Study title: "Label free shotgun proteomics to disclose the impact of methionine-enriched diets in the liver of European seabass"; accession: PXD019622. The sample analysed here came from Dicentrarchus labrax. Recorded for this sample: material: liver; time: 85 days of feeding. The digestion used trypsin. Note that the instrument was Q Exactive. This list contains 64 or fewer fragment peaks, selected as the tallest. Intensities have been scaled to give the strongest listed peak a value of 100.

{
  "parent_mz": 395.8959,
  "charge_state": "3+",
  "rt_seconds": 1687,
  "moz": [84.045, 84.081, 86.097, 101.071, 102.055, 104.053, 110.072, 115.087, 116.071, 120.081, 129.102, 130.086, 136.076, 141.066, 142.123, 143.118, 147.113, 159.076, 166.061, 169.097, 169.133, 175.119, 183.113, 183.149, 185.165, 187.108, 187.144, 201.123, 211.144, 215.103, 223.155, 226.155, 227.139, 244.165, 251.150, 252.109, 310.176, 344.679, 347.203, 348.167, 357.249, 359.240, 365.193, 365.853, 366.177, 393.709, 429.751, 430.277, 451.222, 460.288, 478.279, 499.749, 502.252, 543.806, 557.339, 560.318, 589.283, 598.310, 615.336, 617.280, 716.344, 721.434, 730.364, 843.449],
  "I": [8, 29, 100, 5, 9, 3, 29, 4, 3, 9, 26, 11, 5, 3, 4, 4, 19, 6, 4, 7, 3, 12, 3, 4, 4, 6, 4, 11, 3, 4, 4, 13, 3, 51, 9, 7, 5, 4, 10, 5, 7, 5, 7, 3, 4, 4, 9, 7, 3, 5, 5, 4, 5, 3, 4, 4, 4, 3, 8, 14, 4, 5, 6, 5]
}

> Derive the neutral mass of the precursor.
(m/z − 1.00728) × 3 = 1184.666 Da.

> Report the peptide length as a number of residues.
10 residues long.

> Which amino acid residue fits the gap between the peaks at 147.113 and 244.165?
Gap of 97.052 observed, consistent with residue mass 97.053 for proline (P).

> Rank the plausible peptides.
VDIHNHILPK [confident]

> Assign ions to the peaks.
- y1 +K, 147.113
- y2 +P, 244.165
- y3 +L, 357.249
- y6 +NHI, 721.434
- y7^2 +H, 429.751
- y9^2 +DI, 543.806
- b2 +VD, 215.103
- b6, 716.344
- y1-H2O, 129.102
- y1-NH3, 130.086
- y2-H2O, 226.155
- y2-NH3, 227.139
- b3-H2O, 310.176
- a2, 187.108
- internal LP-CO, 183.149
- internal LP, 211.144
- internal IH-CO, 223.155
- internal IH, 251.150
- internal HN, 252.109
- internal IHN, 365.193
- internal DIH, 366.177
- internal NHIL, 478.279
- internal IHNH, 502.252
- imm. K-NH3, 84.081
- imm. L/I, 86.097
- imm. H, 110.072

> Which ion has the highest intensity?
The annotation at m/z 86.097 is imm. L/I, which stands for the immonium ion of leucine or isoleucine.

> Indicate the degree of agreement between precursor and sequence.
Expected m/z 395.8961; deviation -0.6 ppm.